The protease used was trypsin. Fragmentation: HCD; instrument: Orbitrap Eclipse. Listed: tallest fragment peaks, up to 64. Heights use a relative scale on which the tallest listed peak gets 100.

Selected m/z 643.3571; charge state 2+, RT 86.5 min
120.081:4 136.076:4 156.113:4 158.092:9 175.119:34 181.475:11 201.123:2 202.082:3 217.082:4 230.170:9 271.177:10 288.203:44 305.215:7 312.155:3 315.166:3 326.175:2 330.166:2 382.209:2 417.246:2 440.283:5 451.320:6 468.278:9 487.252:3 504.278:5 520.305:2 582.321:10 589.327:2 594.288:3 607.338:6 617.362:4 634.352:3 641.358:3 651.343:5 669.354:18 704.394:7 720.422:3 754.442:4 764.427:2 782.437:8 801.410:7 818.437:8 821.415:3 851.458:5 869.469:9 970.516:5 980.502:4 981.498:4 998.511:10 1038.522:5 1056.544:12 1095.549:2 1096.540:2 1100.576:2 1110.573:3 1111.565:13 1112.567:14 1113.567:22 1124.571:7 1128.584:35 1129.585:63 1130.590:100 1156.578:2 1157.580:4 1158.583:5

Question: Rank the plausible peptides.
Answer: [TMTpro]-YNSLSELR - secure

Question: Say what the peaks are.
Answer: 136.076 = imm. Y, 158.092 = y1-NH3, 175.119 = y1, 271.177 = y2-NH3, 288.203 = y2, 305.215 = whole tag, 312.155 = int. LSE-H2O, 315.166 = int. NSL, 330.166 = int. LSE, 417.246 = y3, 440.283 = a1, 468.278 = b1, 487.252 = y4-NH3, 504.278 = y4, 582.321 = b2, 617.362 = y5, 634.352 = p-H2O++, 641.358 = a3, 651.343 = b3-H2O, 669.354 = b3, 704.394 = y6, 754.442 = a4, 764.427 = b4-H2O, 782.437 = b4, 801.410 = y7-NH3, 818.437 = y7, 851.458 = b5-H2O, 869.469 = b5, 970.516 = a6, 980.502 = b6-H2O, 981.498 = b6-H2O iso1, 998.511 = b6

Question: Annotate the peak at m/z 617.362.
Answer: What appears at m/z 617.362 is y5, namely the last 5 residues (LSELR), charge 1+.

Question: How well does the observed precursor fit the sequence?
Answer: The m/z should be 643.3572 in theory, so the error is -0.2 ppm.

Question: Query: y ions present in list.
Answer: y1, y2, y3, y4, y5, y6 and y7.

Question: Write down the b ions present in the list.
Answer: b1, b2, b3, b4, b5 and b6.